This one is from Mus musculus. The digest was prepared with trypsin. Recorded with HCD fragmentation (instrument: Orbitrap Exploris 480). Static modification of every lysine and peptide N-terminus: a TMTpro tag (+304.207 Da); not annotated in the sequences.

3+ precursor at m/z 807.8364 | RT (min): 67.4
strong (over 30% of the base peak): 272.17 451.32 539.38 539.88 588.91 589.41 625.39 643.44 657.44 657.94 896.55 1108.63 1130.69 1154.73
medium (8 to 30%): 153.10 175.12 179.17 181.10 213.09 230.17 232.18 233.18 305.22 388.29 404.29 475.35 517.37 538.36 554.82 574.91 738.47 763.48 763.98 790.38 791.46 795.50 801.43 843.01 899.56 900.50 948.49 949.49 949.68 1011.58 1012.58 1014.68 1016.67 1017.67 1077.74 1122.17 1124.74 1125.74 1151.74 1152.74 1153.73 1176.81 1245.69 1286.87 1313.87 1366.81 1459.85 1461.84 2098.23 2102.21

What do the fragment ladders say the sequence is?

The precursor at m/z 807.8364, charge 3+, has a neutral mass of 2420.487 Da.

y series, read from the C-terminus, beginning at water plus a proton (19.018):
y1 451.32: +432.30 = K(+304.21)
y2 538.36: +87.04 = S
y3 625.39: +87.03 = S
y4 738.47: +113.08 = L/I
y5 795.50: +57.03 = G
y6 896.55: +101.05 = T
y7 1011.58: +115.03 = D
y8 1108.63: +97.05 = P
y9 1245.69: +137.06 = H
Gap from the last y ion to MH+: 1175.80 = residues left unassigned

b ladder as read from the N-terminus, with a proton (1.007) as the base:
b1 404.29: +403.28 = V with the terminal +304.21
b2 517.37: +113.08 = L/I
b3 949.68: +432.31 = K(+304.21)
b4 1077.74: +128.06 = Q
b5 1176.81: +99.07 = V
b6 1313.87: +137.06 = H

Spectrum assigned to VLKQVHPDTGISSK (calc. 2420.457 Da). Note that the steps do not separate L from I.

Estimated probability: 0.99
Explained peaks:
internal PD	213.09
whole tag	305.22
b1	404.29
y1	451.32
b3^2	475.35
b2	517.37
y2	538.36
b4^2	539.38
b4^2 iso1	539.88
y8^2	554.82
b5^2	588.91
b5^2 iso1	589.41
y3	625.39
b6^2	657.44
b6^2 iso1	657.94
y4	738.47
b8^2	763.48
b8^2 iso1	763.98
y5	795.50
y6	896.55
b3	949.68
y7	1011.58
y7 iso1	1012.58
b4	1077.74
y8	1108.63
b5	1176.81
y9	1245.69
b6	1313.87